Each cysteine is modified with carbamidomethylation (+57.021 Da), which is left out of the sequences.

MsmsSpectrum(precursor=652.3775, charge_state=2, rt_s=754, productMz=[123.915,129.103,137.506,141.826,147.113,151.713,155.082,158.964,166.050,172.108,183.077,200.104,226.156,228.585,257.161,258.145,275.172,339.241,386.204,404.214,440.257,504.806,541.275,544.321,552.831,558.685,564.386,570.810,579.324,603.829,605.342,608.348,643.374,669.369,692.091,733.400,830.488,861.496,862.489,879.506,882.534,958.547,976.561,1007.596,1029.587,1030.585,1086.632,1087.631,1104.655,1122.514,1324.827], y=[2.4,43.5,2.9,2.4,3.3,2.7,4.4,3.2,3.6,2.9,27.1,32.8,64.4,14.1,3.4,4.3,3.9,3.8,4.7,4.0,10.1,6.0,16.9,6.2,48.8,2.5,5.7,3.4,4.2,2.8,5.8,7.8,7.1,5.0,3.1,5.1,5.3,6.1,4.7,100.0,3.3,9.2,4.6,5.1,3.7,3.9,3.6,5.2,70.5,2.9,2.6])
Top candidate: AQPKPLKHEQK
Match confidence: 99%
Alternatives: none
Modified residues: none | Theoretical neutral mass: 1302.7408 Da | Precursor mass error: -0.3 ppm | Backbone bonds with an ion: 8 of 10 | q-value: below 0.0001 | Organism: Homo sapiens
Peaks accounted for:
147.113: y1
275.172: y2
404.214: y3
541.275: y4
669.369: y5
879.506: y7
440.257: y7^2+
1007.596: y8
1104.655: y9
552.831: y9^2+
200.104: b2
1029.587: b9
579.324: b10^2+
129.103: y1-H2O
257.161: y2-H2O
258.145: y2-NH3
386.204: y3-H2O
861.496: y7-H2O
1087.631: y9-NH3
544.321: y9-NH3^2+
608.348: y10-NH3^2+
183.077: b2-NH3
882.534: b8-H2O
570.810: b10-NH3^2+
172.108: a2
643.374: parent-H2O^2+
226.156: int. PK
339.241: int. KPL
564.386: int. PKPLK
605.342: int. PLKHE
733.400: int. PLKHEQ
1030.585: b9 iso1

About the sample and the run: Sample species: Homo sapiens. The study characterises the protein content of stress granules in a neural human cell model carrying wild-type FUS or the ALS-linked FUS P525L mutant. Stress granules induced by arsenite were immunoprecipitated through GFP-tagged G3BP1, with beads-only controls, in triplicate. Experimental condition: material: stress granule immunoprecipitate; genotype: FUS P525L; treatment: anti-GFP pull-down (GFP-G3BP1); stress: sodium arsenite 0.5 mM. Cleaved with trypsin. Which instrument and fragmentation? Orbitrap Exploris 480 and HCD.